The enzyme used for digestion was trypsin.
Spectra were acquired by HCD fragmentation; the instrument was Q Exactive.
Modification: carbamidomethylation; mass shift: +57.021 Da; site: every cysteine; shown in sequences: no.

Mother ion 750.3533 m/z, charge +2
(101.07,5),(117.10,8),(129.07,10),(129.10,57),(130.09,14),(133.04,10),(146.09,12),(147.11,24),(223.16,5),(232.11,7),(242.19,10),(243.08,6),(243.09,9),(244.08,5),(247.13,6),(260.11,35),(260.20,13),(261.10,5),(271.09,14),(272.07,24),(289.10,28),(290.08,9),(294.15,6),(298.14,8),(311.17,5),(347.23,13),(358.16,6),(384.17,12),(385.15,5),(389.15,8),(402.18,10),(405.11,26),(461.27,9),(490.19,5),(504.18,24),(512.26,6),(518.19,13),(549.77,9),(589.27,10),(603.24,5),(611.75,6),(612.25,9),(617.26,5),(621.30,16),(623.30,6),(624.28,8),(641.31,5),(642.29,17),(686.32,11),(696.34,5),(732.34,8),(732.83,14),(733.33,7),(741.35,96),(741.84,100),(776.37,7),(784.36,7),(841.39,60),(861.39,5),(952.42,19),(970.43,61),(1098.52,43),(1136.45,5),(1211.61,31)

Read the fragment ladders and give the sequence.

Since the precursor at m/z 750.3533 has charge 2+, its neutral mass is 1498.692 Da.

In the y series, reading runs from the C-terminus and begins at water plus a proton (19.018):
y1 147.11: +128.09 = K
y2 260.20: +113.09 = L/I
y3 347.23: +87.03 = S
y4 461.27: +114.04 = N
y5 621.30: +160.03 = C(+57.02)
y6 784.36: +163.06 = Y
y7 841.39: +57.03 = G
y8 970.43: +129.04 = E
y9 1098.52: +128.09 = K
y10 1211.61: +113.09 = L/I
Going from the last y ion to the whole peptide (MH+): 288.09 = a gap, perhaps C(+57.02) + Q

b ions in order from the N-terminus, measured from a proton (1.007):
b2 289.10: +288.09 = a gap, perhaps C(+57.02) + Q
b3 402.18: +113.08 = L/I

Together the steps give (288.09 Da)LKEGYCNSLK, with each open stretch written as its mass. Mass does not tell L from I, so L stands for either.

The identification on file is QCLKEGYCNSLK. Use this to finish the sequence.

QC(cam) accounts for the 288.09 gap (calc. 288.089).
Total: 1498.691 Da calculated, 1498.692 Da from the precursor.

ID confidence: 0.99
What each peak is: 101.07 a1; 129.10 y1-H2O; 130.09 y1-NH3; 133.04 C(cam) immonium; 147.11 y1; 242.19 y2-H2O; 260.20 y2; 261.10 a2; 271.09 b2-H2O; 272.07 b2-NH3; 289.10 b2; 347.23 y3; 384.17 b3-H2O; 385.15 b3-NH3; 402.18 b3; 461.27 y4; 512.26 b4-H2O; 549.77 y9++; 611.75 b10-H2O++; 612.25 b10-NH3++; 621.30 y5; 641.31 b5-H2O; 642.29 b5-NH3; 686.32 y11++; 741.35 p-H2O++; 741.84 p-NH3++; 784.36 y6; 841.39 y7; 861.39 b7-H2O; 952.42 y8-H2O; 970.43 y8; 1098.52 y9; 1136.45 b9-NH3; 1211.61 y10